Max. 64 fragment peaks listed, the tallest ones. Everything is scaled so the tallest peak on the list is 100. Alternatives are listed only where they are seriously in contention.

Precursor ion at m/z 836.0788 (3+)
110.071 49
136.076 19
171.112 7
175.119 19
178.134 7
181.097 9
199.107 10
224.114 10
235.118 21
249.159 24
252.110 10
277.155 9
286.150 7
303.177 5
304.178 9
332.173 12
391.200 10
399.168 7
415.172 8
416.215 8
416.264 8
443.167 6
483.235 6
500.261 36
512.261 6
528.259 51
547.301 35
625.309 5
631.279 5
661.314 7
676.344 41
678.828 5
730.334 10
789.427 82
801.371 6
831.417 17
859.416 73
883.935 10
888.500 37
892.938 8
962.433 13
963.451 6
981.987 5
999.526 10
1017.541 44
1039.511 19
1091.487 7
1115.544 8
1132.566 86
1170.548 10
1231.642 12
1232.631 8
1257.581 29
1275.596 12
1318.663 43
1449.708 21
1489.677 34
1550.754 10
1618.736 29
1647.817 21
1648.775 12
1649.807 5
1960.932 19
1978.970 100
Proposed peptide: IYNHPPHPTMSVDEVLEMLQR (99%)
PTMs: none; Monoisotopic mass: 2505.2145 Da; Precursor mass error: +0.0 ppm; Explained intensity: 88%; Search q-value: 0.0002; Precursor neutral mass: 2505.215 Da
Explained peaks:
175.119	y1+ +R
303.177	y2+ +Q
416.264	y3+ +L
547.301	y4+ +M
676.344	y5+ +E
789.427	y6+ +L
888.500	y7+ +V
1017.541	y8+ +E
1132.566	y9+ +D
1231.642	y10+ +V
1318.663	y11+ +S
1449.708	y12+ +M
1550.754	y13+ +T
1647.817	y14+ +P
892.938	y15++ +H
1978.970	y17+ +PP
1115.544	y19++ +NH
277.155	b2+ +IY
391.200	b3+ +N
528.259	b4+ +H
625.309	b5+ +P
859.416	b7+ +PH
1275.596	b11+
1489.677	b13+ +VD
1618.736	b14+ +E
286.150	y2-NH3+
999.526	y8-H2O+
500.261	y8-H2O++
883.935	y15-H2O++
1039.511	b9-H2O+
1170.548	b10-H2O+
1257.581	b11-H2O+
678.828	b12-H2O++
249.159	a2+
171.112	int PT-CO
181.097	int PT-H2O
199.107	int PT
224.114	int NH-CO
235.118	int HP
252.110	int NH
332.173	int HPP
415.172	int YNH
631.279	int PTMSVD
661.314	int PPHPTM
110.071	H immonium
136.076	Y immonium

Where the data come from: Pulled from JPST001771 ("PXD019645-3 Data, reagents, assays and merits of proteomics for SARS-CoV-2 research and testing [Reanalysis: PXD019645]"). Conditions of this sample: material: cells. The peptides result from digestion with trypsin. Source instrument: Orbitrap Fusion Lumos.